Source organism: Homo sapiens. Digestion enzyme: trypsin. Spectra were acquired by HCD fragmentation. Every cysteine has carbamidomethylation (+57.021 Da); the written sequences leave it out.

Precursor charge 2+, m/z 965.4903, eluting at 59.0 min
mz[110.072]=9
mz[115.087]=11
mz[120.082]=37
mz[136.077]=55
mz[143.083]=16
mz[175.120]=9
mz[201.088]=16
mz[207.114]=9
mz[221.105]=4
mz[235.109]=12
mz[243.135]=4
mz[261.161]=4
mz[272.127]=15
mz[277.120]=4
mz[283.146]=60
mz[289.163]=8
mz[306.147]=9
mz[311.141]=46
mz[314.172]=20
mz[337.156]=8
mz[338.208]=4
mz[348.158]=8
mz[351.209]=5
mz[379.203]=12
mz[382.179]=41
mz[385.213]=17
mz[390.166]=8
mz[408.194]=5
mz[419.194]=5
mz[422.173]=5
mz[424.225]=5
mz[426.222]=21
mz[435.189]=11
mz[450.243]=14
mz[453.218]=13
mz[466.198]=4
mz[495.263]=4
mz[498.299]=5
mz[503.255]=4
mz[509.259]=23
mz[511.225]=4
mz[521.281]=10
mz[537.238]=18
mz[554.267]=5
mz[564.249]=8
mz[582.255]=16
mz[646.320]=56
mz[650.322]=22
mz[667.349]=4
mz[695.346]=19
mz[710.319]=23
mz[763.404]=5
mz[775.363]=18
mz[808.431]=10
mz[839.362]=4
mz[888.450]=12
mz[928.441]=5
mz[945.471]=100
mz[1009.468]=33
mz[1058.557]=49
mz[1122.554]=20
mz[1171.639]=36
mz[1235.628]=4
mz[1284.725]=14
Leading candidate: FYAAEIILGLEHM[+15.9949]HNR (very high)
Theoretical neutral mass: 1928.9567 Da | Cleavages seen: 12 of 15 | Protein: Beta-adrenergic receptor kinase 1 (GRK2, P25098) | Observed mass: 1928.966 Da | Order taken from the database: F1-Y2, G9-L10, H12-M13
Peak identities:
y8-CH4SO: 945.47
a2: 283.15
y5-CH4SO: 646.32
imm. Y: 136.08
y9-CH4SO: 1058.56
b2: 311.14
b3: 382.18
imm. F: 120.08
y10-CH4SO: 1171.64
y8: 1009.47
y4-CH4SO: 509.26
y5: 710.32
y3: 426.22
y9: 1122.55
int(AEI): 314.17
b6: 695.35
y6-CH4SO: 775.36
int(AAEI): 385.21
b5: 582.26
int(AA): 143.08
int(AE): 201.09
int(AAE): 272.13
y11-CH4SO: 1284.73
b4: 453.22
int(YA): 235.11
y7-CH4SO: 888.45
int(AA-CO): 115.09
int(YAAE): 435.19
b7: 808.43
int(YA-CO): 207.11
y1: 175.12
imm. H: 110.07
int(YAA): 306.15
y2: 289.16
b5-H2O: 564.25
a5: 554.27
a6: 667.35
y10: 1235.63
int(EI): 243.14
y6: 839.36